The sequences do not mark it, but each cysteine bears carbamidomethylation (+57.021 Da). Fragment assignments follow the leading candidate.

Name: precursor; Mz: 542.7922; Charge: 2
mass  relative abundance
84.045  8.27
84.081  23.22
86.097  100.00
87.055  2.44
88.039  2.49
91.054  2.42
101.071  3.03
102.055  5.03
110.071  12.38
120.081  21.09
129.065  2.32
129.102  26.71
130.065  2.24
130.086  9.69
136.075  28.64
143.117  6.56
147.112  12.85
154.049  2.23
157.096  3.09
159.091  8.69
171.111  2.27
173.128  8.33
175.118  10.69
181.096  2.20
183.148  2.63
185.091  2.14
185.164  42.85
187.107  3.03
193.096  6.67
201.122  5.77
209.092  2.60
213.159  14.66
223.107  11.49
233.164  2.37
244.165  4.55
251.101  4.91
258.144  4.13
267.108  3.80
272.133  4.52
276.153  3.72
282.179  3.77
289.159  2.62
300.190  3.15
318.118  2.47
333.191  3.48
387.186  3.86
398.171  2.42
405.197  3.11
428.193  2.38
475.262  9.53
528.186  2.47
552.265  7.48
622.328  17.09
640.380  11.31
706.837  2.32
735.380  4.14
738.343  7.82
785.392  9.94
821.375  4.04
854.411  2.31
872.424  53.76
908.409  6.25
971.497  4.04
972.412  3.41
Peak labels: 175.118 y1, 289.159 y2, 475.262 y4, 622.328 y5, 785.392 y6, 872.424 y7, 971.497 y8, 213.159 b2, 300.190 b3, 272.133 y2-NH3, 854.411 y7-H2O, 282.179 b3-H2O, 185.164 a2, 187.107 VS internal, 223.107 SY-CO internal, 251.101 SY internal, 398.171 SYF internal, 86.097 L/I immonium, 87.055 N immonium, 120.081 F immonium, 136.075 Y immonium
Candidate: LVSYFSVNR (very high, 99%)
PTMs: none; Monoisotopic mass: 1083.5713 Da; Error: -1.3 ppm; Intensity explained: 59%; Bonds covered: 7 of 8; From protein: O-acyltransferase (MEDL_22412, A0A8S3RTR6); Location: 252-260; Taxon: Mytilus edulis; Observed mass: 1083.570 Da; Residues whose order the peaks leave open: S6-V7

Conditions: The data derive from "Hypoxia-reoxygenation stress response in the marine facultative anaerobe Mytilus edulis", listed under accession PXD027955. The sample material stems from Mytilus edulis. Experimental condition: material: digestive gland mitochondria; extract: phosphoprotein enrichment; treatment: normoxic control. Digested with trypsin. The measurements were made on Q Exactive.